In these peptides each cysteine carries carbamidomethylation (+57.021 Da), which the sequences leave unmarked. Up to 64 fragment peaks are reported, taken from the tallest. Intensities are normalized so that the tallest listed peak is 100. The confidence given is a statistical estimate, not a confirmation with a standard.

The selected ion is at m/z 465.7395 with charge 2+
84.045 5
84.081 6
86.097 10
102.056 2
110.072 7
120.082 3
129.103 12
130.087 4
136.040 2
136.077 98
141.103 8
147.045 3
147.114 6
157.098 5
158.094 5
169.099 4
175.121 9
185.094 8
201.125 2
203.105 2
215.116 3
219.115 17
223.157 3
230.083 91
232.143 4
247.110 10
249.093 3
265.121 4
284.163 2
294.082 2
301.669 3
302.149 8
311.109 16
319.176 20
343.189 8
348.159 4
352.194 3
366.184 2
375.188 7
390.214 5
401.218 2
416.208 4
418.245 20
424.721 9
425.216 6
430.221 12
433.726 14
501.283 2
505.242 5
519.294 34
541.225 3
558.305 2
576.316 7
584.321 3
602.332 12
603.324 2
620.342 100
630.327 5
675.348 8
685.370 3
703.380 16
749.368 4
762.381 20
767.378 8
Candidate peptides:
1. APSGLDQSR (prob. 90%)
Modified residues: none | Chemical formula: C37H63N13O15 | Monoisotopic mass: 929.4567 Da | Error: +8.4 ppm | Intensity explained: 13% | Bond coverage: 6 of 8 | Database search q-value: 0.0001 | Protein's organism: Saccharomyces cerevisiae | Observed mass: 929.464 Da | Order taken from the database: G4-L5, Q7-S8
Fragment ions: 175.121 y1; 390.214 y3; 505.242 y4; 675.348 y6; 762.381 y7; 430.221 y8^2; 169.099 b2; 158.094 y1-NH3; 141.103 a2; 84.045 Imm-Q-NH3; 86.097 Imm-L/I

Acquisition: The sample analysed here came from Saccharomyces cerevisiae. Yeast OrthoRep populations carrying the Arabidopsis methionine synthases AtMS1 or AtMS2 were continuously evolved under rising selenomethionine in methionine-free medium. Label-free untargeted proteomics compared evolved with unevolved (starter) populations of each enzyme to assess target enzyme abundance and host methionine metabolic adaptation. Sample details: method: nano C18 LC, Orbitrap Fusion DDA, label-free. The digest was prepared with trypsin. Fragmentation: HCD.